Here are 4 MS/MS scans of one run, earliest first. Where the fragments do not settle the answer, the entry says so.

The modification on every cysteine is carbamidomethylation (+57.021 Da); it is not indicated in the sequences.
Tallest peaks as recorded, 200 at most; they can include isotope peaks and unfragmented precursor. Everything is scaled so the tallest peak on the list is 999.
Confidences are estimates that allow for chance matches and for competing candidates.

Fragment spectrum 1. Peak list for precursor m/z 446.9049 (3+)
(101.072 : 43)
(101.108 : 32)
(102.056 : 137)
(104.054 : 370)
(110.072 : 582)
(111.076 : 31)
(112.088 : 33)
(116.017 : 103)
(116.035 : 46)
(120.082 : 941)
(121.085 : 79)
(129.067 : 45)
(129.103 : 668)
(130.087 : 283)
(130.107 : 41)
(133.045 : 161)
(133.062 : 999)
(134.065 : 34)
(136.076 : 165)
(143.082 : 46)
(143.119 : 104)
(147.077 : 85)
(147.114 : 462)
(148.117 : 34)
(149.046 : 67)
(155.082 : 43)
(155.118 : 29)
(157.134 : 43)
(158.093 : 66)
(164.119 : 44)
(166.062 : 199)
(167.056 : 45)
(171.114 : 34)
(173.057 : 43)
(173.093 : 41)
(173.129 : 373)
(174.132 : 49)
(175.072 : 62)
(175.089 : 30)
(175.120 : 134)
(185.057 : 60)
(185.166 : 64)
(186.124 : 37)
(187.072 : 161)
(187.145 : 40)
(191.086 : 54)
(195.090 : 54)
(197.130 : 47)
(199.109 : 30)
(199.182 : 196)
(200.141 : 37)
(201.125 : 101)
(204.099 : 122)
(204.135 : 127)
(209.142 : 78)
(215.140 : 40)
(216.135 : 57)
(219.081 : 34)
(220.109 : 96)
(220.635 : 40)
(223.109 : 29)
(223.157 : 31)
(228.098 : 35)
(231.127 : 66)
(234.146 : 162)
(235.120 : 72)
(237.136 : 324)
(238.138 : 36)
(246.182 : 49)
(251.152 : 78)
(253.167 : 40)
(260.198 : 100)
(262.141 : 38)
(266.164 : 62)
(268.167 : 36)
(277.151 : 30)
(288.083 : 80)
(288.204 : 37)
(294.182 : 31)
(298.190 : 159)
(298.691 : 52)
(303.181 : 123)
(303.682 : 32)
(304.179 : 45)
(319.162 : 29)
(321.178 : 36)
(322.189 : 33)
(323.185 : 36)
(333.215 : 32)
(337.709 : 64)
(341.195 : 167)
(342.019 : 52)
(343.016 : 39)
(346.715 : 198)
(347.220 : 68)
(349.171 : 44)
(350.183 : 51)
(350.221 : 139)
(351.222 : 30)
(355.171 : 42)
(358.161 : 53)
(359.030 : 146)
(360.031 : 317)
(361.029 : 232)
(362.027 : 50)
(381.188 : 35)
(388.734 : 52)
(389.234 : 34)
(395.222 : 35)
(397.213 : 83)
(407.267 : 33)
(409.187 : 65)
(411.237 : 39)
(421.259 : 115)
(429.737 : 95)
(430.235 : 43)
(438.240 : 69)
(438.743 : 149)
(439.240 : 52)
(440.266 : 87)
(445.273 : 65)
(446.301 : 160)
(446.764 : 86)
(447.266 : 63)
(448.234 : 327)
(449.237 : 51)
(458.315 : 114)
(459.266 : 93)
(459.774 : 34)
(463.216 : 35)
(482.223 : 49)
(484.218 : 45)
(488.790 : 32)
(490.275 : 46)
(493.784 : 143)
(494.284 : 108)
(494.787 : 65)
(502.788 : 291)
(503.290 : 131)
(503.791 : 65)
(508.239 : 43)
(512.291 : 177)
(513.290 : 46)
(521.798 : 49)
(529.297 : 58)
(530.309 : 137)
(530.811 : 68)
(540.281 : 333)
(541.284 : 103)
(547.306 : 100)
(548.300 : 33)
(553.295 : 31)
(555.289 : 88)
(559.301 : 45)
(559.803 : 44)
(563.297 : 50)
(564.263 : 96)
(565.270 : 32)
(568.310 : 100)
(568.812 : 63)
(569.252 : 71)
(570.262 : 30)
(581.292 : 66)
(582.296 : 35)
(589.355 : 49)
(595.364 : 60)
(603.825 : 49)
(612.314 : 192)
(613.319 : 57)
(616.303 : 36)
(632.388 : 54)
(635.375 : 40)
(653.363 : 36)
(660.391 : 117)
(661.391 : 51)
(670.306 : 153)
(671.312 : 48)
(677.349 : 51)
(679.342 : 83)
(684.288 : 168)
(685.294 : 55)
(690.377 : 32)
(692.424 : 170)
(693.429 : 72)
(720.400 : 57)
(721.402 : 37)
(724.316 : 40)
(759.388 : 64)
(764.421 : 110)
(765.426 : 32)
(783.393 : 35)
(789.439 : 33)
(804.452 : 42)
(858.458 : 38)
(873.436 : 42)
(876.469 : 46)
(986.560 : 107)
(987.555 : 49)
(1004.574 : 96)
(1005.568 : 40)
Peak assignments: 101.108 [a_1], 104.054 [imm(M)], 110.072 [imm(H)], 111.076 [imm(H) iso1], 112.088 [imm(R-NH3)], 116.035 [y_1-NH3], 133.062 [y_1], 134.065 [y_1 iso1], 187.072 [y_2-NH3], 204.099 [y_2], 266.164 [b_2], 268.167 [int. PGL], 381.188 [b_3], 459.266 [b_8++], 493.784 [b_9-H2O++], 494.284 [b_9-H2O++ iso1], 494.787 [b_9-H2O++ iso2], 502.788 [b_9++], 503.290 [b_9++ iso1], 503.791 [b_9++ iso2], 559.301 [b_10-H2O++], 559.803 [b_10-H2O++ iso1], 568.310 [b_10++], 568.812 [b_10++ iso1], 603.825 [b_11++], 804.452 [b_7], 986.560 [b_9-H2O], 987.555 [b_9-H2O iso1], 1004.574 [b_9]
Leading candidate: KHDRPGLLSMAN
Chance of being right: 0.70
Alternatives: none

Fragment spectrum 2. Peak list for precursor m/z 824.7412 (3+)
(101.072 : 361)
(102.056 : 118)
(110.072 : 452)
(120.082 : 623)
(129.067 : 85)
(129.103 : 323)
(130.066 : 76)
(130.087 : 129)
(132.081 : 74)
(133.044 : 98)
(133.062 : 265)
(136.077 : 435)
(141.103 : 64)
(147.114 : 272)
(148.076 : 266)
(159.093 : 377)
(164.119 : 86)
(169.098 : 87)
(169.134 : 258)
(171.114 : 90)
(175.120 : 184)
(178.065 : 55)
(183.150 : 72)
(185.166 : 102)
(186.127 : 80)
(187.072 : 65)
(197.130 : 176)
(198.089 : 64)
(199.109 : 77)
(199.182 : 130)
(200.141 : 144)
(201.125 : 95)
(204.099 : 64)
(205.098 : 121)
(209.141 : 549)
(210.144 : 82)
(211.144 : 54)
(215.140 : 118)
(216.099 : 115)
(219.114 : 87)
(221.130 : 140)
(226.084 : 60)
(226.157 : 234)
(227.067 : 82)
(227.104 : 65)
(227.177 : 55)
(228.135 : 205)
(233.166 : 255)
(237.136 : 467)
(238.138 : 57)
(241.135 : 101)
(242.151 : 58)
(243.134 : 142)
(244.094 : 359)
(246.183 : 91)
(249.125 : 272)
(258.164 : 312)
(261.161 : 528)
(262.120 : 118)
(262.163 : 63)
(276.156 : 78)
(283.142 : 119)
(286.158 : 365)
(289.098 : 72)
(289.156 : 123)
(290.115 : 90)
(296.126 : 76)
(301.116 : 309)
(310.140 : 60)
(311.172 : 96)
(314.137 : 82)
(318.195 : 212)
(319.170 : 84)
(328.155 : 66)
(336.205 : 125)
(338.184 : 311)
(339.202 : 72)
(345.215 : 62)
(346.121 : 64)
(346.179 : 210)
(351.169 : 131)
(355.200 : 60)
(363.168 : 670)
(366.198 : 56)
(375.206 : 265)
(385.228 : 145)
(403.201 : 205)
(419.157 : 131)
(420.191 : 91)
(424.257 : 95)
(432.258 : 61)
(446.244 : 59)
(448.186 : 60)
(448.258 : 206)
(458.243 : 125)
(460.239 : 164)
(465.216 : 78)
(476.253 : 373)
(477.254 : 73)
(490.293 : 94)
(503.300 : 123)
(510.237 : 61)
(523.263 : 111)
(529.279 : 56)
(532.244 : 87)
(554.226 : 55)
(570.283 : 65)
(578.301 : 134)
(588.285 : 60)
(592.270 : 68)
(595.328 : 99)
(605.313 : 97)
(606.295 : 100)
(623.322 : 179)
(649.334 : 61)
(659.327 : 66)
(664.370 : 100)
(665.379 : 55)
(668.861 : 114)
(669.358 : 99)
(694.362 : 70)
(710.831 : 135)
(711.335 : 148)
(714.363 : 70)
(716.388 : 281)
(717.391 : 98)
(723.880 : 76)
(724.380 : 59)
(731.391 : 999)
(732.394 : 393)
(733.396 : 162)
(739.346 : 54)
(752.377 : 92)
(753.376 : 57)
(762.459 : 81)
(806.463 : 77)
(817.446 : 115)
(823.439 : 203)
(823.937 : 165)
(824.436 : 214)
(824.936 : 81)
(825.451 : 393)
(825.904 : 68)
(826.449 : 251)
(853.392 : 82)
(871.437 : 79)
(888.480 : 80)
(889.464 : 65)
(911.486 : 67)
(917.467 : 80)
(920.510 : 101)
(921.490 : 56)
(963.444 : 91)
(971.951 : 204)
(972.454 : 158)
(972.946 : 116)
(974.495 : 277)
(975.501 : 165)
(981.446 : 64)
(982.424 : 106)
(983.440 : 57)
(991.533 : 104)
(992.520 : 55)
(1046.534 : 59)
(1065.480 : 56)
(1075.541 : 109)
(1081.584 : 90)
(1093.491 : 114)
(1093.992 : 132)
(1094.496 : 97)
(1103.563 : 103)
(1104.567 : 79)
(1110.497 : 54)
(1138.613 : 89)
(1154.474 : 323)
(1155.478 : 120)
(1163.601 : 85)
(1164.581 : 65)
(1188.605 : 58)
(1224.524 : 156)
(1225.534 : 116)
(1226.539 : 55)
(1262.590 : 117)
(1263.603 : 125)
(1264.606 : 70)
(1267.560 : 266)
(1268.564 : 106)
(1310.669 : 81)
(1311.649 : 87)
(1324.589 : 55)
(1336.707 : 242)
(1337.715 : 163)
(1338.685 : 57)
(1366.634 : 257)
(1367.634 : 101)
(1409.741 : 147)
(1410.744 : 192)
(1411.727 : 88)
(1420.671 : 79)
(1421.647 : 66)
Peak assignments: 101.072 [imm(Q)], 120.082 [imm(F)], 133.044 [imm(C(cam))], 159.093 [imm(W)], 175.120 [y_1], 216.099 [a_2], 226.084 [b_2-H2O], 227.067 [b_2-NH3], 244.094 [b_2], 301.116 [b_3], 319.170 [y_3], 366.198 [y_7++], 420.191 [a_4], 432.258 [y_4], 448.186 [b_4], 503.300 [y_5], 605.313 [b_11++], 714.363 [y_7-NH3], 731.391 [y_7], 732.394 [y_7 iso1], 733.396 [y_7 iso2], 752.377 [y_13++], 871.437 [b_8], 917.467 [y_8], 974.495 [y_9], 975.501 [y_9 iso1], 1081.584 [b_10], 1262.590 [y_11], 1263.603 [y_11 iso1], 1264.606 [y_11 iso2]
Leading candidate: DQGFPKPTPIQCQGWPMALSGR picked at isotope +1
Chance of being right: 0.80
Alternatives: none

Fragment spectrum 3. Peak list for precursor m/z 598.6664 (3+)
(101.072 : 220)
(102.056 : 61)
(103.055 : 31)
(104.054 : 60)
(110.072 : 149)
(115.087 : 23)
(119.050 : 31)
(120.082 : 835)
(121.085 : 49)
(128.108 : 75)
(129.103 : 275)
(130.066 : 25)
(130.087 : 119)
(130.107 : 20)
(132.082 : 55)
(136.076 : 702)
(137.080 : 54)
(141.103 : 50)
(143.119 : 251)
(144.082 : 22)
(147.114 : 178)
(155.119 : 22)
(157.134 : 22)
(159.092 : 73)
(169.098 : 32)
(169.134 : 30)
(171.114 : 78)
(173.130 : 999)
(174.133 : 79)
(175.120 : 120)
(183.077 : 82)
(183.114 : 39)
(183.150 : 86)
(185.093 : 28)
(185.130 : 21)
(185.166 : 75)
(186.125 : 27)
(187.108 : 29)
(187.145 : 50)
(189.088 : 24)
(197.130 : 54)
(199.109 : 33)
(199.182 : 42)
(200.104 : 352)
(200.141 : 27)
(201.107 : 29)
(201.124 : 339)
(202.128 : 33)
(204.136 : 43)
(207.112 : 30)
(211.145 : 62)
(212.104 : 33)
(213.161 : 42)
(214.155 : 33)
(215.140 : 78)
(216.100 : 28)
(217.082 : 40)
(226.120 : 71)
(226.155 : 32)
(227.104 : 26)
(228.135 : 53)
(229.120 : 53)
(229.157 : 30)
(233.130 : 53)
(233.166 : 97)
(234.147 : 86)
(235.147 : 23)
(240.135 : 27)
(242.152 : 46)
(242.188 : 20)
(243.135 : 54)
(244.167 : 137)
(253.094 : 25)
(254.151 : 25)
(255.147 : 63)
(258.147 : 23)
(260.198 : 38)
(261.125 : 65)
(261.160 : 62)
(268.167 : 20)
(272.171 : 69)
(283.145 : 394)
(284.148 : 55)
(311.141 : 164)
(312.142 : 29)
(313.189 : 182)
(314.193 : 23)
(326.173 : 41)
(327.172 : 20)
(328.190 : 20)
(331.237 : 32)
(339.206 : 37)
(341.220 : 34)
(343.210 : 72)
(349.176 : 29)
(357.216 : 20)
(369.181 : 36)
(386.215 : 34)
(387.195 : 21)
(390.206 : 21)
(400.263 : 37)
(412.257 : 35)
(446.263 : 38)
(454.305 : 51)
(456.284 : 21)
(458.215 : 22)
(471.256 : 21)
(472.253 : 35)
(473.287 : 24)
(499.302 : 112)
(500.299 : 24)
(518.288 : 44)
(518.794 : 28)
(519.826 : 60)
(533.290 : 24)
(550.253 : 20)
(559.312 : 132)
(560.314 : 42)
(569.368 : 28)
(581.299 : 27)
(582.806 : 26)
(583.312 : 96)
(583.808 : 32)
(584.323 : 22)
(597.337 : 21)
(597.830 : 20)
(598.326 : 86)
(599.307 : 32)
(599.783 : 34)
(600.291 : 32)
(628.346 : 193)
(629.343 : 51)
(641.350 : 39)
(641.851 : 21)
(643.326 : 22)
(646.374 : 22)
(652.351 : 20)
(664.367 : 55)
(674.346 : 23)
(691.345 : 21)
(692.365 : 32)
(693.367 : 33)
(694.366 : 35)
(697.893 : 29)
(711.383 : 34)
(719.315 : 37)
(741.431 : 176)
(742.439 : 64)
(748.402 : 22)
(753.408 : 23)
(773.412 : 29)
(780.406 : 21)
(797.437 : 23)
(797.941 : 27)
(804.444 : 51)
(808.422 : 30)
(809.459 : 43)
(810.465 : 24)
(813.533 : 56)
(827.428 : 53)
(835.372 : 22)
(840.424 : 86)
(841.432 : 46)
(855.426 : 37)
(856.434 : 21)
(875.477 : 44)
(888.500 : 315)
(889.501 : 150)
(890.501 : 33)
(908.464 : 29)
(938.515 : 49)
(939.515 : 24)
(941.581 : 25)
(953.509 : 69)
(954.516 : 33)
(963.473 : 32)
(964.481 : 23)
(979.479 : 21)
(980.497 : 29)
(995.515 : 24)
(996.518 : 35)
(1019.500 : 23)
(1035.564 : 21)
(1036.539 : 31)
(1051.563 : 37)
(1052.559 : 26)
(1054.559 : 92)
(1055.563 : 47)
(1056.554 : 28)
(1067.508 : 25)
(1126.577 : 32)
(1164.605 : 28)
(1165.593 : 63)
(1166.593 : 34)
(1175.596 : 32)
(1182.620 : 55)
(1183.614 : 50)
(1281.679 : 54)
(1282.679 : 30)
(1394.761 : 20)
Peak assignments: 101.072 [imm(Q)], 102.056 [imm(E)], 110.072 [imm(H)], 129.103 [y_1-H2O], 130.087 [y_1-NH3], 130.107 [y_1-H2O iso1], 147.114 [y_1], 173.130 [a_2], 174.133 [a_2 iso1], 183.114 [b_2-H2O], 201.124 [b_2], 202.128 [b_2 iso1], 242.188 [y_2-H2O], 244.167 [a_3], 254.151 [b_3-H2O], 260.198 [y_2], 313.189 [int. AQL], 314.193 [int. AQL iso1], 331.237 [y_3], 341.220 [int. QLV], 412.257 [int. VAQL], 446.263 [y_4], 582.806 [y_10-H2O++], 641.350 [y_11++], 641.851 [y_11++ iso1], 693.367 [y_6-H2O], 697.893 [y_12++], 711.383 [y_6], 753.408 [y_13-NH3++], 797.437 [y_14++], 797.941 [y_14++ iso1], 840.424 [y_7], 841.432 [y_7 iso1], 953.509 [y_8], 954.516 [y_8 iso1], 1036.539 [y_9-H2O], 1054.559 [y_9], 1055.563 [y_9 iso1], 1164.605 [y_10-H2O], 1165.593 [y_10-NH3], 1166.593 [y_10-NH3 iso1], 1182.620 [y_10], 1183.614 [y_10 iso1], 1281.679 [y_11], 1282.679 [y_11 iso1], 1394.761 [y_12]
Leading candidate: TVAQLVQTLEQHDALK
Chance of being right: 0.99
Alternatives: none
PTMs: none
Calculated mass: 1792.9683 Da
Backbone bonds with an ion: 12 of 15
Protein's organism: Candida albicans

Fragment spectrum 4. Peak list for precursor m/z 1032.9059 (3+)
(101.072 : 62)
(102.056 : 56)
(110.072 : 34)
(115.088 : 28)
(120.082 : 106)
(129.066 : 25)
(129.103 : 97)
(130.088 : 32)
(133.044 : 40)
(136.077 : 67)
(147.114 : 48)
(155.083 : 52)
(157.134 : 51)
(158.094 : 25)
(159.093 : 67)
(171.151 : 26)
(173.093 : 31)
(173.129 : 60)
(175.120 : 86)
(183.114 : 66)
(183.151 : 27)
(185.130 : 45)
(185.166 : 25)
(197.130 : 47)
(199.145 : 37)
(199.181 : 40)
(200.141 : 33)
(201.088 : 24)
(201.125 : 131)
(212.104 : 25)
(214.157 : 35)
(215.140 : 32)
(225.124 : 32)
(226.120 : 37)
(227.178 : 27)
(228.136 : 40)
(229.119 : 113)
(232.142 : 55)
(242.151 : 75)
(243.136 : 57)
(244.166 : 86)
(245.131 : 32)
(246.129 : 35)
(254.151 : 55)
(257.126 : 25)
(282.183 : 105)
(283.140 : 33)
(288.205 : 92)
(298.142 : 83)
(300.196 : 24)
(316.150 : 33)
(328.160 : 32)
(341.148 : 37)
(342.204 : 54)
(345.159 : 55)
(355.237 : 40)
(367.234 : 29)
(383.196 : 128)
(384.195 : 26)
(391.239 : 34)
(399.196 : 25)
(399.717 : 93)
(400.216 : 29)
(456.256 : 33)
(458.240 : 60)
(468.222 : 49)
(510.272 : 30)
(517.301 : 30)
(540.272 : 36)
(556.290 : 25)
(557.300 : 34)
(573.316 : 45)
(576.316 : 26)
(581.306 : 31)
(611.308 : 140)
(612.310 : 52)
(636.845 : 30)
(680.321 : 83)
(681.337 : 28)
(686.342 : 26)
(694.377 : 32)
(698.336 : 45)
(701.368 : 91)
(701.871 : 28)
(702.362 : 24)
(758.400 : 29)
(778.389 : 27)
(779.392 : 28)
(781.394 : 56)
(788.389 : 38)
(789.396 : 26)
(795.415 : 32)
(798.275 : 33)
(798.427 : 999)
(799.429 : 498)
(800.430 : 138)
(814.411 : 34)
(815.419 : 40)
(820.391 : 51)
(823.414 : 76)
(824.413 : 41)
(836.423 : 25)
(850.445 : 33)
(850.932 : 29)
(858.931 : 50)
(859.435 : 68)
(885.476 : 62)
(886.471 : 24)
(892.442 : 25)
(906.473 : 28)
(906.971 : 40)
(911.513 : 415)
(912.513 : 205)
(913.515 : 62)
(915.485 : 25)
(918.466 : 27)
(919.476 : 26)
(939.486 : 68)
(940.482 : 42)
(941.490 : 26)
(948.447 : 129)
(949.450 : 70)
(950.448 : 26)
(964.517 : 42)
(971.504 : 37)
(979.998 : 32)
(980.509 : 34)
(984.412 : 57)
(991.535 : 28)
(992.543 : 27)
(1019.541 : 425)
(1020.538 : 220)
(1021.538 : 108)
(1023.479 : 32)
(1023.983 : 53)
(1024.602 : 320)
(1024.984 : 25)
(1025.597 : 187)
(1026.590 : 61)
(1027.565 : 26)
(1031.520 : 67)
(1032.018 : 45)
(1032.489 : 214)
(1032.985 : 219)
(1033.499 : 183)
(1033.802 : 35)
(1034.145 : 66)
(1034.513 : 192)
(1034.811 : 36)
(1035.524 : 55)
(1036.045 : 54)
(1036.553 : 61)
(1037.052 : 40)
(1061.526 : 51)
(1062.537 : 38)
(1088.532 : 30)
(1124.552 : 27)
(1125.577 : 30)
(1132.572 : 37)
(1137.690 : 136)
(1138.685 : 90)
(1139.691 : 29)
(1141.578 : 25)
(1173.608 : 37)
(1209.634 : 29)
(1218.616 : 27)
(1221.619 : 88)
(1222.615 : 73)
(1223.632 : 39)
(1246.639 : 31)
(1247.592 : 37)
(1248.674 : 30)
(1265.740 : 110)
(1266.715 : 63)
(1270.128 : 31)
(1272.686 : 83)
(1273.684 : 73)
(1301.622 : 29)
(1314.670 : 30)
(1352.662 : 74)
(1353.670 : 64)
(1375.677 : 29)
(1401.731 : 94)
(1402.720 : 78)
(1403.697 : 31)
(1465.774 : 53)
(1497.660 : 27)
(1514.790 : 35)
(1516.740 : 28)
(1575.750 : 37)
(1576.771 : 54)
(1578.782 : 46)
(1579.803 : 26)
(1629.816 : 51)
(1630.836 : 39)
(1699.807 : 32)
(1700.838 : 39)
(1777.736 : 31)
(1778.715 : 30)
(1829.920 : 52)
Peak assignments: 101.072 [imm(Q)], 102.056 [imm(E)], 110.072 [imm(H)], 133.044 [imm(C(cam))], 155.083 [int. PG], 157.134 [a_2], 158.094 [y_1-NH3], 173.129 [int. SL-CO], 175.120 [y_1], 183.114 [int. SL-H2O], 185.130 [b_2], 197.130 [int. PV], 199.181 [int. IL-CO], 200.141 [int. QV-CO], 201.125 [int. SL], 214.157 [int. LQ-CO], 215.140 [int. EL-CO], 225.124 [int. EL-H2O], 226.120 [int. PQ], 227.178 [int. IL], 228.136 [int. QV], 229.119 [int. LD], 232.142 [y_2], 242.151 [int. LQ], 243.136 [int. EL], 254.151 [int. VPG], 298.142 [int. LDS-H2O], 316.150 [int. LDS], 342.204 [int. ILD], 345.159 [b_3], 355.237 [int. LQL], 383.196 [int. PGVE], 399.717 [y_7++], 400.216 [y_7++ iso1], 456.256 [y_8++], 458.240 [b_4], 468.222 [int. PQNQ], 510.272 [b_9++], 556.290 [y_5-NH3], 573.316 [y_5], 611.308 [int. PGVELD], 612.310 [int. PGVELD iso1], 636.845 [b_12++], 701.368 [y_6], 781.394 [y_7-NH3], 798.427 [y_7], 799.429 [y_7 iso1], 800.430 [y_7 iso2], 815.419 [b_15++], 823.414 [b_7], 824.413 [b_7 iso1], 858.931 [b_16++], 859.435 [b_16++ iso1], 906.473 [b_17-H2O++], 906.971 [b_17-H2O++ iso1], 911.513 [y_8], 912.513 [y_8 iso1], 913.515 [y_8 iso2], 915.485 [b_17++], 1019.541 [b_9], 1020.538 [b_9 iso1], 1021.538 [b_9 iso2], 1024.602 [y_9], 1025.597 [y_9 iso1], 1036.045 [b_19++], 1036.553 [b_19++ iso1], 1037.052 [b_19++ iso2], 1137.690 [y_10], 1138.685 [y_10 iso1], 1139.691 [y_10 iso2], 1173.608 [b_11], 1265.740 [y_11], 1272.686 [b_12], 1273.684 [b_12 iso1], 1401.731 [b_13], 1514.790 [b_14], 1629.816 [b_15], 1829.920 [b_17]
Leading candidate: AICILDHPVPGVELDSLQLIIPQNQVGR picked at isotope +2
Chance of being right: 0.99
Alternatives: none
PTMs: only the fixed ones
Calculated mass: 3093.6645 Da
Backbone bonds with an ion: 20 of 27
Protein's organism: Candida albicans

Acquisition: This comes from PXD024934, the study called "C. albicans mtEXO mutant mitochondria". Source organism: Candida albicans. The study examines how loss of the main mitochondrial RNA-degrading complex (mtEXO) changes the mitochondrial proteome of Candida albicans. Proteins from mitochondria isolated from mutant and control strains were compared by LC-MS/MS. Experimental condition: material: isolated mitochondria; extract: FASP trypsin digest. Digestion was done with trypsin. The peptide ions were fragmented by HCD; the mass spectrometer was LTQ Orbitrap Elite.